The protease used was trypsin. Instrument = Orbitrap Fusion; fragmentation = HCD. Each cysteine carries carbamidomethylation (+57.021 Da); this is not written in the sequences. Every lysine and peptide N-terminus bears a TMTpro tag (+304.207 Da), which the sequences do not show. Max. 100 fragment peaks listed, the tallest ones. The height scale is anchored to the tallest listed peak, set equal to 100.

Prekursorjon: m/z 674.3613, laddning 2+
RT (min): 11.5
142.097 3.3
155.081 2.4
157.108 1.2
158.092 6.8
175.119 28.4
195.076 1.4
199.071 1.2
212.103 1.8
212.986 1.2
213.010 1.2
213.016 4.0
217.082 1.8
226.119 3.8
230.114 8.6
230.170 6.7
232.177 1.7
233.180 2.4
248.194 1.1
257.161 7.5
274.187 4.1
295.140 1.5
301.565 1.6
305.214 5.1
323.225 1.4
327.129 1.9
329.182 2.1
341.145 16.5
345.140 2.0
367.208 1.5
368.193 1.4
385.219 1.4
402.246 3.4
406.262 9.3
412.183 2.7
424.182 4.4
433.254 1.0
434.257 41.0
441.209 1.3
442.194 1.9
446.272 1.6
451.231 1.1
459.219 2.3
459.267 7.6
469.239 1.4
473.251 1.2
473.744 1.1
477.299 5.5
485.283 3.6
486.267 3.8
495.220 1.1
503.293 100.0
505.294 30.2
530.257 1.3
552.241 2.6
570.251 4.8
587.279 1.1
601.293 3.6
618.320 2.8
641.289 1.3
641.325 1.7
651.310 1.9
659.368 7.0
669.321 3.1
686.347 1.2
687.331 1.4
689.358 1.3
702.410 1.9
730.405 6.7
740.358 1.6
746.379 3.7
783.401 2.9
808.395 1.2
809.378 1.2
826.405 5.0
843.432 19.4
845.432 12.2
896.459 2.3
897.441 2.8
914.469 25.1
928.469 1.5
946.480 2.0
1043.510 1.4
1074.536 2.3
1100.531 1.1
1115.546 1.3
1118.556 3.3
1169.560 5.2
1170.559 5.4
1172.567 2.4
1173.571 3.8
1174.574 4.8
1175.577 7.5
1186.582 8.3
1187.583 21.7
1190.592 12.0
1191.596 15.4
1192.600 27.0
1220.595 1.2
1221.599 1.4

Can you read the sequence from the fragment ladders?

Charge 2+ and m/z 674.3613 put the neutral mass of the precursor at 1346.708 Da.

The y-ion series, read from the C-terminus, with a start of 19.018 (water plus a proton):
y1 175.119: +156.101 = R
y2 274.187: +99.068 = V
y3 402.246: +128.059 = Q
y4 503.293: +101.047 = T
y5 618.320: +115.027 = D
y6 689.358: +71.038 = A
y7 746.379: +57.021 = G
y8 843.432: +97.053 = P
y9 914.469: +71.037 = A
Whole peptide (MH+) minus the last y ion: 433.25 = E with the terminal +304.21

b series | from N-terminus | start H+ (1.007):
b1 434.257: +433.250 = E with the terminal +304.21
b2 505.294: +71.037 = A
b4 659.368: +154.074 = a gap that fits G + P (order open)
b5 730.405: +71.037 = A
b6 845.432: +115.027 = D
b7 946.480: +101.048 = T
b8 1074.536: +128.056 = Q
How far from the last b ion to MH+ minus water? 255.17 = a gap that fits R + V (order open)

Matched to EAPGADTQVR, 1346.711 Da calc.

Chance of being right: 99%
Peak assignments: PG internal 155.081, y1-H2O 157.108, y1-NH3 158.092, y1 175.119, DT-H2O internal 199.071, TQ-H2O internal 212.103, DT internal 217.082, APG internal 226.119, TQ internal 230.114, y2-NH3 257.161, y2 274.187, intact tag 305.214, DTQ-H2O internal 327.129, TQV internal 329.182, PGAD internal 341.145, DTQ internal 345.140, y3-NH3 385.219, y3 402.246, a1 406.262, b1 434.257, PGADT internal 442.194, a2 477.299, y4-H2O 485.283, y4-NH3 486.267, y4 503.293, b2 505.294, PGADTQ internal 570.251, y5-NH3 601.293, y5 618.320, b4 659.368, y6 689.358, a5 702.410, b5 730.405, y7 746.379, y8-NH3 826.405, y8 843.432, b6 845.432, y9-H2O 896.459, y9-NH3 897.441, y9 914.469, b7-H2O 928.469, b7 946.480, b8 1074.536